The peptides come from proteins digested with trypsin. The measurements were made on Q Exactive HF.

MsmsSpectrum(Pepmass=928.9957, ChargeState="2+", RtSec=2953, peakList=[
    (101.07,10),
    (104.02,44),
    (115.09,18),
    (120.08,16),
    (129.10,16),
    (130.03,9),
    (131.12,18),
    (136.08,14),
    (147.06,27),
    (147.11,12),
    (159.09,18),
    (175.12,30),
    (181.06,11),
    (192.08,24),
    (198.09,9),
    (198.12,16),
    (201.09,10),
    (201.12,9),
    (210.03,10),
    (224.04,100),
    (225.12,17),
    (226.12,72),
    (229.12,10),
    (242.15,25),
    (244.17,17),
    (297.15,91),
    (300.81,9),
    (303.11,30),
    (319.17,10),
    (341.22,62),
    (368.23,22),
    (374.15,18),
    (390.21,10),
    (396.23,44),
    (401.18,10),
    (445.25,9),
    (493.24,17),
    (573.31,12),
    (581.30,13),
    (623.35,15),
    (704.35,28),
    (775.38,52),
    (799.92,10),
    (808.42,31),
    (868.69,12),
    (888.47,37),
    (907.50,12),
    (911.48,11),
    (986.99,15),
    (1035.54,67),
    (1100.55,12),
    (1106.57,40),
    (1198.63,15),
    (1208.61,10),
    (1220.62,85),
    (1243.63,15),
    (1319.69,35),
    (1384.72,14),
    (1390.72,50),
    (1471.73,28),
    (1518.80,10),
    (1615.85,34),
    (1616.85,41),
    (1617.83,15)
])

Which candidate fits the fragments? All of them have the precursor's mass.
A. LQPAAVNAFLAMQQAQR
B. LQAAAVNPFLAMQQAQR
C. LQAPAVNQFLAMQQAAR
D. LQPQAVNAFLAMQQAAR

Candidate D. Matched b and y ions stand at 5 for A, 4 for B, 10 for C and 15 for D.

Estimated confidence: 0.99
Ion assignments: 297.15 internal-PQA | 1220.62 y11 | 1035.54 y9 | 775.38 y7 | 1390.72 y13 | 396.23 internal-PQAV | 1616.85 y15 M+1 | 1106.57 y10 | 888.47 y8 | 1319.69 y12 | 1615.85 y15 | 808.42 y15++ | 175.12 y1 | 704.35 y6 | 242.15 b2 | 225.12 b2-NH3 | 120.08 imm F | 581.30 internal-PQAVNA | 573.31 y5 | 1518.80 y14 | 101.07 imm Q | 799.92 y15-NH3++ | 445.25 y4